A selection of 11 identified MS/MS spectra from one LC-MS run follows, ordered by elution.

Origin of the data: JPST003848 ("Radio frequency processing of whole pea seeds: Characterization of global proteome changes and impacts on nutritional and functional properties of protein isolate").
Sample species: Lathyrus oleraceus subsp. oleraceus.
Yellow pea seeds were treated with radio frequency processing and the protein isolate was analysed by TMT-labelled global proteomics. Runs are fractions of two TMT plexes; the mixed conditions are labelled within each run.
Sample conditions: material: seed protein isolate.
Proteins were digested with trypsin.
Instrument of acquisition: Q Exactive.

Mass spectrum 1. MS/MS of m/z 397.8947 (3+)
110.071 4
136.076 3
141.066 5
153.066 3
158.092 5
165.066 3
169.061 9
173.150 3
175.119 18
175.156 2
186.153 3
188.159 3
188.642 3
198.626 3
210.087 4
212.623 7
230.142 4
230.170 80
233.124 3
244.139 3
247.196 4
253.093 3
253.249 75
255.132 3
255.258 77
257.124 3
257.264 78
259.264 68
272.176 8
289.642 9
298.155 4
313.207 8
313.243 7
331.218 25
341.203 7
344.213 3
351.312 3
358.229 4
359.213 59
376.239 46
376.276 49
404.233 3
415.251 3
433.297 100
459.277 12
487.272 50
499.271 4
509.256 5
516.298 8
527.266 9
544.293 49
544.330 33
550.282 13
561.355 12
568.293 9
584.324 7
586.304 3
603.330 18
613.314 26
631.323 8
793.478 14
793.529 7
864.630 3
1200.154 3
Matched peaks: {"y1": 376.276, "y1^2+": 188.642, "y2": 433.297, "y3": 561.355, "b1": 359.213, "b2": 487.272, "b3": 544.293, "b4": 631.323, "y3-NH3": 544.330, "b3-NH3": 527.266, "b4-H2O": 613.314, "a1": 331.218, "a2": 459.277, "a3": 516.298, "a4": 603.330, "intact tag": 230.170}
Match: [TMT6plex]-EQGSQGK[TMT6plex] [near certain]
Modifications: a TMT 6/10/11-plex tag on the N-terminus and a TMT 6/10/11-plex tag on K7
Precursor mass error: -3.2 ppm
Bonds covered: 6 of 6

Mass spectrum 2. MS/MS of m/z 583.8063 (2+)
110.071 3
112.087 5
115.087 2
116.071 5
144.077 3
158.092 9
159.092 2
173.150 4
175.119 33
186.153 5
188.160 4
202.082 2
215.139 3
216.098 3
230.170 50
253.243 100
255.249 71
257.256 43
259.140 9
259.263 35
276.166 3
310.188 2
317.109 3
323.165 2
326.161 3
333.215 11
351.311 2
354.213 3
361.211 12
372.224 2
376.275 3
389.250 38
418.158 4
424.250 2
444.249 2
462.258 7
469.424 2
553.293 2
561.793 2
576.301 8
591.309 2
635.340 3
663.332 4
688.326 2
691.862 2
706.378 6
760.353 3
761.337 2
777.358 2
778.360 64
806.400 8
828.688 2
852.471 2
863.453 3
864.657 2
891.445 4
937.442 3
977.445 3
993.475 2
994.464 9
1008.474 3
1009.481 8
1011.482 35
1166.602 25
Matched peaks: {"y1": 175.119, "y2": 276.166, "y3": 389.250, "y5": 591.309, "y7": 806.400, "b1": 361.211, "b2": 462.258, "b3": 576.301, "b4": 663.332, "b5": 778.360, "b6": 891.445, "y1-NH3": 158.092, "y2-NH3": 259.140, "y3-NH3": 372.224, "y6-NH3": 688.326, "b2-H2O": 444.249, "b5-H2O": 760.353, "b5-NH3": 761.337, "a1": 333.215, "a4": 635.340, "a6": 863.453, "p": 1166.602, "int NSD": 317.109, "int TNSD": 418.158, "Imm-R-NH3": 112.087, "intact tag": 230.170}
Match: [TMT6plex]-MTNSDLTR [near certain]
Modifications: a TMT 6/10/11-plex tag on the N-terminus
Precursor mass error: +1.4 ppm
Bonds covered: 7 of 7

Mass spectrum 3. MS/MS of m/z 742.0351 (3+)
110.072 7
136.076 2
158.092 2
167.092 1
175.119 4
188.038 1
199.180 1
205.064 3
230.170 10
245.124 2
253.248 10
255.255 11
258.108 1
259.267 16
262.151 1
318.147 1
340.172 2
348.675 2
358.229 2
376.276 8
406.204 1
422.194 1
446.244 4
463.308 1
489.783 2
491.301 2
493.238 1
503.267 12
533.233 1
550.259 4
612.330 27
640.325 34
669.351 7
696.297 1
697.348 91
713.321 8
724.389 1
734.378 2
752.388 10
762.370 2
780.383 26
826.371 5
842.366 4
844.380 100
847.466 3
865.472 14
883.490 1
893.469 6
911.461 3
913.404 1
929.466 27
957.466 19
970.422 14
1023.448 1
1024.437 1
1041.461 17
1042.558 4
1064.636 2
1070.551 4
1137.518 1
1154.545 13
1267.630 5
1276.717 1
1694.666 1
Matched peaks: {"y1": 175.119, "y2": 262.151, "y4": 406.204, "y5": 493.238, "y6": 550.259, "y7": 713.321, "y8": 842.366, "y9": 913.404, "y10": 970.422, "y11": 1041.461, "y12": 1154.545, "y13": 1267.630, "b2": 446.244, "b3": 503.267, "b4": 640.325, "b5": 697.348, "b6": 844.380, "b7": 957.466, "b8": 1070.551, "y1-NH3": 158.092, "y2-NH3": 245.124, "y6-NH3": 533.233, "y7-NH3": 696.297, "y11-H2O": 1023.448, "y11-NH3": 1024.437, "y12-NH3": 1137.518, "b5-H2O^2+": 340.172, "b6-CH4SO": 780.383, "b6-H2O": 826.371, "b7-CH4SO": 893.469, "a4": 612.330, "a5": 669.351, "a7": 929.466, "a8": 1042.558, "int GM[Oxidation]": 205.064, "int GAE": 258.108, "int GM[Oxidation]I": 318.147, "Imm-H": 110.072, "Imm-Y": 136.076, "intact tag": 230.170}
Match: [TMT6plex]-SEGHGM[Oxidation]IILAGAEYGSGSSR [near certain]
Modifications: a TMT 6/10/11-plex tag on the N-terminus and oxidation on M6
Precursor mass error: +1.9 ppm
Bonds covered: 17 of 19

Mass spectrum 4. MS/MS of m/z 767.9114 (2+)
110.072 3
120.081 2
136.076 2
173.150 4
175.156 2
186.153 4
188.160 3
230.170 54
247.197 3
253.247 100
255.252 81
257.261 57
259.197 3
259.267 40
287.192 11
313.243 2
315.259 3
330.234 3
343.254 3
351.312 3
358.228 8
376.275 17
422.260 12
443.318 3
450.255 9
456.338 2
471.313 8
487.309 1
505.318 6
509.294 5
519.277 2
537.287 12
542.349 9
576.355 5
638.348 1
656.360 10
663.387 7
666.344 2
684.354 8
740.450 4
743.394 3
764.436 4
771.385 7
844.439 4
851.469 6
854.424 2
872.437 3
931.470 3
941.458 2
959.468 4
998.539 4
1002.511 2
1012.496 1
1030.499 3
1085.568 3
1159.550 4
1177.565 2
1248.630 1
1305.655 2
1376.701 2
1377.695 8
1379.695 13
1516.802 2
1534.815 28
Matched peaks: {"y1": 376.275, "y2": 505.318, "y3": 576.355, "y4": 663.387, "y5": 764.436, "y6": 851.469, "y7": 998.539, "y8": 1085.568, "y9": 1248.630, "b1": 287.192, "b2": 450.255, "b3": 537.287, "b4": 684.354, "b5": 771.385, "b6": 872.437, "b7": 959.468, "b8": 1030.499, "b9": 1159.550, "y2-H2O": 487.309, "b3-H2O": 519.277, "b4-H2O": 666.344, "b6-H2O": 854.424, "b7-H2O": 941.458, "b8-H2O": 1012.496, "a1": 259.197, "a2": 422.260, "a3": 509.294, "a4": 656.360, "a5": 743.394, "a6": 844.439, "a7": 931.470, "a8": 1002.511, "p": 1534.815, "Imm-F": 120.081, "Imm-Y": 136.076, "intact tag": 230.170}
Match: [TMT6plex]-GYSFSTSAEK[TMT6plex] [near certain]
Modifications: a TMT 6/10/11-plex tag on the N-terminus and a TMT 6/10/11-plex tag on K10
Precursor mass error: +0.1 ppm
Bonds covered: 9 of 9

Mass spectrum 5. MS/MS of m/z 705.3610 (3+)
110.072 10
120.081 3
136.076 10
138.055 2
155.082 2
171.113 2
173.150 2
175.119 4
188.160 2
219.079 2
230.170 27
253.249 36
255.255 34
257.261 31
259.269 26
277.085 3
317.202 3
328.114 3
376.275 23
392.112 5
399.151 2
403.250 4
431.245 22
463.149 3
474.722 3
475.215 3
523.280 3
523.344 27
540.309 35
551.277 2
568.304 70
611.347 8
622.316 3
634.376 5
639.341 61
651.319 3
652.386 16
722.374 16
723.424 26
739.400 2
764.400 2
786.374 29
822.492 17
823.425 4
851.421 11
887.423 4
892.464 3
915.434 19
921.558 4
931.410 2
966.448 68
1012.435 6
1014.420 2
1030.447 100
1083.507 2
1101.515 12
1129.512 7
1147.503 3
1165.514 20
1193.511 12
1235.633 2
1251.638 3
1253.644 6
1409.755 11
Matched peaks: {"y1": 376.275, "y2": 523.344, "y3": 652.386, "y4": 723.424, "y5": 822.492, "y6": 921.558, "b1": 317.202, "b2": 431.245, "b3": 568.304, "b4": 639.341, "b5": 786.374, "b7": 1030.447, "b8": 1193.511, "y3-H2O": 634.376, "b3-NH3": 551.277, "b4-NH3": 622.316, "b5-CH4SO": 722.374, "b6-CH4SO": 851.421, "b7-CH4SO": 966.448, "b7-H2O": 1012.435, "b8-CH4SO": 1129.512, "a2": 403.250, "a3": 540.309, "a4": 611.347, "a8": 1165.514, "int VA": 171.113, "int AM[Oxidation]": 219.079, "int M[Oxidation]E": 277.085, "int M[Oxidation]ED": 392.112, "int AM[Oxidation]ED": 463.149, "Imm-H": 110.072, "Imm-F": 120.081, "Imm-Y": 136.076, "intact tag": 230.170}
Match: [TMT6plex]-SNHAM[Oxidation]EDYVVAEFK[TMT6plex] [near certain]
Modifications: a TMT 6/10/11-plex tag on the N-terminus, oxidation on M5 and a TMT 6/10/11-plex tag on K14
Precursor mass error: +2.6 ppm
Bonds covered: 12 of 13

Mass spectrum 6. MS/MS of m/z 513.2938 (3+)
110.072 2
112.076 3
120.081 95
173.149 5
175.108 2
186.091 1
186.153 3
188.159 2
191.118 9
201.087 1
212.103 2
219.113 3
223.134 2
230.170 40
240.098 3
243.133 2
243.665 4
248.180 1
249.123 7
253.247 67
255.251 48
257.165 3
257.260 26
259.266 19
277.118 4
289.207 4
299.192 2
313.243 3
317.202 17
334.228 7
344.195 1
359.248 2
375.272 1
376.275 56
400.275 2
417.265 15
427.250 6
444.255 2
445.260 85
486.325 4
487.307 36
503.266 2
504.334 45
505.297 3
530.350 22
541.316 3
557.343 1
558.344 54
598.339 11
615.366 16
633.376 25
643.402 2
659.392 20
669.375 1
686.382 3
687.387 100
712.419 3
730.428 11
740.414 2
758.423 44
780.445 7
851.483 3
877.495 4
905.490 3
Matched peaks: {"y1": 376.275, "y2": 504.334, "y3": 633.376, "y4": 780.445, "y5": 851.483, "b1": 317.202, "b2": 445.260, "b3": 558.344, "b4": 687.387, "b5": 758.423, "b6": 905.490, "y1-NH3": 359.248, "y2-H2O": 486.325, "y2-NH3": 487.307, "y3-H2O": 615.366, "b2-H2O": 427.250, "b3-NH3": 541.316, "b4-H2O": 669.375, "b5-H2O": 740.414, "a1": 289.207, "a2": 417.265, "a3": 530.350, "a4": 659.392, "a5": 730.428, "a6": 877.495, "int AF-CO": 191.118, "int EA": 201.087, "int AF": 219.113, "int LE": 243.133, "int FE-CO": 249.123, "int FE": 277.118, "Imm-F": 120.081, "intact tag": 230.170}
Match: [TMT6plex]-SQLEAFEQK[TMT6plex] [near certain]
Modifications: a TMT 6/10/11-plex tag on the N-terminus and a TMT 6/10/11-plex tag on K9
Precursor mass error: +2.7 ppm
Bonds covered: 8 of 8

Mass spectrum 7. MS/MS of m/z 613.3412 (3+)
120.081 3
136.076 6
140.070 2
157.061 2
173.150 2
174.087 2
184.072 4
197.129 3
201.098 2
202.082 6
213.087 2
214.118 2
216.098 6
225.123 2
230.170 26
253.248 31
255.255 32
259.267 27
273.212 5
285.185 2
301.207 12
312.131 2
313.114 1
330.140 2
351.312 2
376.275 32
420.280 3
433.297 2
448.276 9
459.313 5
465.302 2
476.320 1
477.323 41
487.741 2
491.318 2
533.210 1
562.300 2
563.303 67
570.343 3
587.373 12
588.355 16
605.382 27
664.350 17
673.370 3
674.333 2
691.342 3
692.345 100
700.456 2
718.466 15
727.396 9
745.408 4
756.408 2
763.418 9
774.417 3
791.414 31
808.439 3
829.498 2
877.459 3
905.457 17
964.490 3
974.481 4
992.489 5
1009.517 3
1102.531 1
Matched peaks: {"y1": 376.275, "y2": 477.323, "y3": 605.382, "y4": 718.466, "b1": 301.207, "b2": 448.276, "b3": 563.303, "b4": 692.345, "b5": 791.414, "b6": 905.457, "b7": 992.489, "y2-H2O": 459.313, "y3-H2O": 587.373, "y3-NH3": 588.355, "y4-H2O": 700.456, "y5-NH3": 829.498, "b4-H2O": 674.333, "b7-H2O": 974.481, "b8-H2O": 1102.531, "a1": 273.212, "a2": 420.280, "a4": 664.350, "a5": 763.418, "a6": 877.459, "a7": 964.490, "int NS-CO": 174.087, "int NS-H2O": 184.072, "int NS": 202.082, "int VN": 214.118, "int SQ": 216.098, "int NSQ-H2O": 312.131, "int NSQ": 330.140, "Imm-F": 120.081, "intact tag": 230.170}
Match: [TMT6plex]-AFDEVNSQLQTK[TMT6plex] [near certain]
Modifications: a TMT 6/10/11-plex tag on the N-terminus and a TMT 6/10/11-plex tag on K12
Precursor mass error: +1.7 ppm
Bonds covered: 11 of 11

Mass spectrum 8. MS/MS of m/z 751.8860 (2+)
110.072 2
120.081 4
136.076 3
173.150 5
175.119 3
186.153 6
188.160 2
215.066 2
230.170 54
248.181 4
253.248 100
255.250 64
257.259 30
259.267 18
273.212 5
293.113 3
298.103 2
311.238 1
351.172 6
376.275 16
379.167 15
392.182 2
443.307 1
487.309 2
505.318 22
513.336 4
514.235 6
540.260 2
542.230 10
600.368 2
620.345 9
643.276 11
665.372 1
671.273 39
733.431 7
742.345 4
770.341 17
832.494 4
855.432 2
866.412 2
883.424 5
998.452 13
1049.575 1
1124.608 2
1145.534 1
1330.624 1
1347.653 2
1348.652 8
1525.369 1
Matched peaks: {"y1": 376.275, "y2": 505.318, "y3": 620.345, "y4": 733.431, "y5": 832.494, "y7": 1124.608, "b1": 379.167, "b2": 542.230, "b3": 671.273, "b4": 770.341, "b5": 883.424, "b6": 998.452, "y2-H2O": 487.309, "a1": 351.172, "a2": 514.235, "a3": 643.276, "a4": 742.345, "a5": 855.432, "int YEV": 392.182, "Imm-Y": 136.076, "intact tag": 230.170}
Match: [+229.1629]-C[+45.9877]YEVIDEK[+229.1629] [very likely]

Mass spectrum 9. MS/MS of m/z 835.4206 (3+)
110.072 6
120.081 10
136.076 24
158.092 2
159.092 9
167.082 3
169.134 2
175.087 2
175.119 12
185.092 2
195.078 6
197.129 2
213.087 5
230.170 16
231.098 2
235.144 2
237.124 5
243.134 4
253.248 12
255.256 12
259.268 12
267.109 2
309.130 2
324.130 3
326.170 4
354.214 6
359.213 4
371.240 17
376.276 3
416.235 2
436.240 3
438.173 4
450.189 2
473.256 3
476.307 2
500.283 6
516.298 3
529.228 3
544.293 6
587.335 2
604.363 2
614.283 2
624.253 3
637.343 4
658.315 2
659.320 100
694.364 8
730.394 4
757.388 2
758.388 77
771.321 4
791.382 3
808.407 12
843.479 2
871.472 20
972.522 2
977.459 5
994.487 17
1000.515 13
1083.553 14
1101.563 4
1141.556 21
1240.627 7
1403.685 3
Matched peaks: {"y1": 175.119, "y3": 371.240, "y4": 500.283, "y5": 637.343, "y6": 694.364, "y7": 808.407, "y8": 994.487, "y9": 1141.556, "y10": 1240.627, "y11": 1403.685, "b1": 359.213, "b2": 416.235, "b3": 473.256, "b4": 544.293, "b5": 659.320, "b6": 758.388, "b7": 871.472, "b8": 1000.515, "b9": 1101.563, "y1-NH3": 158.092, "y3-NH3": 354.214, "y7-NH3": 791.382, "y8-NH3": 977.459, "b9-H2O": 1083.553, "a4": 516.298, "a6": 730.394, "a7": 843.479, "a8": 972.522, "int PV-CO": 169.134, "int PV": 197.129, "int ET-H2O": 213.087, "int ET": 231.098, "int IE": 243.134, "int HE": 267.109, "int NGH": 309.130, "int GHE": 324.130, "int EPV": 326.170, "int NGHE": 438.173, "Imm-H": 110.072, "Imm-F": 120.081, "Imm-Y": 136.076, "Imm-W": 159.092, "intact tag": 230.170}
Match: [TMT6plex]-EGGADVIETYVFWNGHEPVR [near certain]
Modifications: a TMT 6/10/11-plex tag on the N-terminus
Precursor mass error: +2.6 ppm
Bonds covered: 18 of 19

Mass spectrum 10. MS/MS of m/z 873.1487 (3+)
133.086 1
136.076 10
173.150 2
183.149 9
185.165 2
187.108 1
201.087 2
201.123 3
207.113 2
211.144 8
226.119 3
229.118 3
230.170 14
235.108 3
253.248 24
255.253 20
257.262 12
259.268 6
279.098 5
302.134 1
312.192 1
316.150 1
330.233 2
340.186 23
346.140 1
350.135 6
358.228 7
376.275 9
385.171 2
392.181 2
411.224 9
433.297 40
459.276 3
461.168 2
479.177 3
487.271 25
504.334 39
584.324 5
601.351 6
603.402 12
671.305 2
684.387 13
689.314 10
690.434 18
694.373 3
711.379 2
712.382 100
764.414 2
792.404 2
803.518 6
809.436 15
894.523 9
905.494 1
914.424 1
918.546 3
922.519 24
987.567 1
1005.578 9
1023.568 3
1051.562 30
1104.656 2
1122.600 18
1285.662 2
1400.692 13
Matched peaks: {"y1": 376.275, "y2": 433.297, "y3": 504.334, "y4": 603.402, "y5": 690.434, "y6": 803.518, "y7": 918.546, "y8": 1005.578, "y9": 1104.656, "b1": 358.228, "b2": 487.271, "b3": 584.324, "b4": 712.382, "b5": 809.436, "b6": 922.519, "b7": 1051.562, "b8": 1122.600, "b9": 1285.662, "b10": 1400.692, "y8-H2O": 987.567, "b4-H2O": 694.373, "b5-NH3": 792.404, "b6-NH3": 905.494, "a1": 330.233, "a2": 459.276, "a4": 684.387, "a6": 894.523, "a7": 1023.568, "int PL-CO": 183.149, "int VS": 187.108, "int EA": 201.087, "int LS": 201.123, "int AY-CO": 207.113, "int PL": 211.144, "int PQ": 226.119, "int DL": 229.118, "int AY": 235.108, "int YD": 279.098, "int VSD": 302.134, "int SDL": 316.150, "int PLE": 340.186, "int AYD": 350.135, "int YDL": 392.181, "int PLEA": 411.224, "int EAYD": 479.177, "int PLEAYD": 689.314, "Imm-Y": 136.076, "intact tag": 230.170}
Match: [TMT6plex]-QEPQPLEAYDLVSDLSVAGK[TMT6plex] [very likely]
Modifications: a TMT 6/10/11-plex tag on the N-terminus and a TMT 6/10/11-plex tag on K20
Precursor mass error: +7.3 ppm
Bonds covered: 19 of 19

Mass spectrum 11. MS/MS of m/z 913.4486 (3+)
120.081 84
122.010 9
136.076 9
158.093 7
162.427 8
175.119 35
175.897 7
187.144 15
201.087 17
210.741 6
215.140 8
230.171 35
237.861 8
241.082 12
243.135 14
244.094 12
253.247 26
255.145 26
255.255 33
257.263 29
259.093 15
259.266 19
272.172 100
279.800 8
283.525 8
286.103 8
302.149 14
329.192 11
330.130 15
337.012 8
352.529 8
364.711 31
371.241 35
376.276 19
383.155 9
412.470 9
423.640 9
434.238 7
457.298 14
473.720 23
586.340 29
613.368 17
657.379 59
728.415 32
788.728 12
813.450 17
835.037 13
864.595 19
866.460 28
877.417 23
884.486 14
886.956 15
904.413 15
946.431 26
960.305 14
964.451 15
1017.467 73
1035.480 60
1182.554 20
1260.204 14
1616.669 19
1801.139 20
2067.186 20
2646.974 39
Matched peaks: {"y1": 175.119, "y2": 272.172, "y3": 371.241, "y5": 613.368, "y7": 813.450, "y8": 884.486, "b2": 457.298, "b3": 586.340, "b4": 657.379, "b5": 728.415, "b6": 877.417, "b7": 964.451, "b8": 1035.480, "b9": 1182.554, "y1-NH3": 158.093, "y2-NH3": 255.145, "y8-NH3^2+": 434.238, "b7-H2O": 946.431, "b8-H2O": 1017.467, "int TL-CO": 187.144, "int EA": 201.087, "int TL": 215.140, "int EE-H2O": 241.082, "int LE": 243.135, "int EE": 259.093, "int EEA": 330.130, "Imm-F": 120.081, "intact tag": 230.171}
Match: [+229.1629]-VQEAAC[+45.9877]SAFATLEEEAAEELVPR [very likely]